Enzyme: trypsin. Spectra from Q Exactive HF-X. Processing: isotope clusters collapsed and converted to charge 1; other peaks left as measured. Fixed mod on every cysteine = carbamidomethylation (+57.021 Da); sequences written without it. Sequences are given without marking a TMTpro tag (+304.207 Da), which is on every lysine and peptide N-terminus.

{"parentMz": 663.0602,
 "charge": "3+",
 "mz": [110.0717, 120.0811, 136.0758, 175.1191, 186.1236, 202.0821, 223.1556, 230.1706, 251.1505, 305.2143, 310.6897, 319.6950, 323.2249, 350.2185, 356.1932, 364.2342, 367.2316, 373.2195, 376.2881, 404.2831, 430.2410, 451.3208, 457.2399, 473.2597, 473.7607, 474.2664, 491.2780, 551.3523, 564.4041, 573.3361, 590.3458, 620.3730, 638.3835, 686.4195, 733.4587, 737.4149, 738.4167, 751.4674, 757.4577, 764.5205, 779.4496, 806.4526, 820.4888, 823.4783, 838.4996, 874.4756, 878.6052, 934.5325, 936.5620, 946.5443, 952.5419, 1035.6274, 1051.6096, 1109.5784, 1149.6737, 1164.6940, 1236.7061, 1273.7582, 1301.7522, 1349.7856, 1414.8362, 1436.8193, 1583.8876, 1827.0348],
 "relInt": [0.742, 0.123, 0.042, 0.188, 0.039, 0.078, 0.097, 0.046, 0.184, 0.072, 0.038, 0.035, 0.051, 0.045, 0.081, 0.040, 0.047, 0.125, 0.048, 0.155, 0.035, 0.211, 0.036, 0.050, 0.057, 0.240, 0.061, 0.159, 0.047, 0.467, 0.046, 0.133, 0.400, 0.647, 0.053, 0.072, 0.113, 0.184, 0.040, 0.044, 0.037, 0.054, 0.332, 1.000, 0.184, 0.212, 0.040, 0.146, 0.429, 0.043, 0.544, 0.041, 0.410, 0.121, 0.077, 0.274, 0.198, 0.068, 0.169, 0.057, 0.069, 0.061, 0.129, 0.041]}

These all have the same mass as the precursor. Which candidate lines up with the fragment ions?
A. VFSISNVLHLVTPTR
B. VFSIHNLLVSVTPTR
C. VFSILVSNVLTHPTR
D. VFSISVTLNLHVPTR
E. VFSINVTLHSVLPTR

The answer is A. A count of matched b and y ions gives 24 for A, 14 for B, 12 for C, 12 for D and 10 for E.

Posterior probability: 99%
Peaks accounted for: 110.0717 [imm. H]; 120.0811 [imm. F]; 175.1191 [y1]; 202.0821 [internal SN]; 223.1556 [internal LH-CO]; 251.1505 [internal LH]; 305.2143 [intact tag]; 350.2185 [internal VLH]; 356.1932 [y3-NH3]; 364.2342 [internal LHL]; 373.2195 [y3]; 376.2881 [a1]; 404.2831 [b1]; 457.2399 [y4-NH3]; 474.2664 [y4]; 551.3523 [b2]; 573.3361 [y5]; 620.3730 [b3-H2O]; 638.3835 [b3]; 686.4195 [y6]; 733.4587 [b4-H2O]; 751.4674 [b4]; 757.4577 [b11 2+]; 806.4526 [y7-NH3]; 820.4888 [b5-H2O]; 823.4783 [y7]; 838.4996 [b5]; 934.5325 [b6-H2O]; 936.5620 [y8]; 952.5419 [b6]; 1035.6274 [y9]; 1051.6096 [b7]; 1149.6737 [y10]; 1164.6940 [b8]; 1236.7061 [y11]; 1273.7582 [a9]; 1301.7522 [b9]; 1349.7856 [y12]; 1414.8362 [b10]; 1436.8193 [y13]; 1583.8876 [y14]